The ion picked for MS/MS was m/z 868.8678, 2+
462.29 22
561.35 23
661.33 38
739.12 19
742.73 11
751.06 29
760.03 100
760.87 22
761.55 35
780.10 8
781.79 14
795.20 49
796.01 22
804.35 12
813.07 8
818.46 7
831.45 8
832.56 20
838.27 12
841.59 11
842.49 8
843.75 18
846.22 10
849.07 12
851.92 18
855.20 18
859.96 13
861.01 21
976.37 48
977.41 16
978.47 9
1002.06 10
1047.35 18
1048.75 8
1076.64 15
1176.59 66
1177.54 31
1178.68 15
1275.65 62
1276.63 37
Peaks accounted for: 462.29 (y4), 561.35 (y5), 661.33 (b5), 739.12 (y13(2+)), 760.03 (b13(2+)), 761.55 (y7), 859.96 (p-H2O(2+)), 976.37 (b8), 977.41 (b8 13C), 1047.35 (b9), 1076.64 (y10), 1176.59 (b10), 1177.54 (b10 13C), 1275.65 (b11), 1276.63 (b11 13C)
Best match: MEREDAEDAEVKDAE (99%)
Modified residues: none
Calculated mass: 1735.7207 Da
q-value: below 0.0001
Protein: Phasin family protein (B2M23_01605, A0AAC9QRB7)
Measured neutral mass: 1735.721 Da
Residues the ladder does not order: M1-E2, R3-D5, A6-D8, K12-D13, A14-E15

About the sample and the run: The material is from Eubacterium limosum. The study asks which enzymes let the human gut acetogen Eubacterium limosum demethylate proline betaine to N-methyl proline. Cells grown on defined medium with proline betaine were profiled by proteomics, and the proteomes were compared with lactate-grown cells to find the proline betaine:tetrahydrofolate methyltransferase system. Sample details: strain: ATCC 8486; material: cells; medium: defined medium with 50 mM proline betaine; treatment: growth substrate proline betaine. The enzyme used for digestion was trypsin. MS instrument: Orbitrap Fusion. MS2 resolution: low (0.5 m/z tolerance).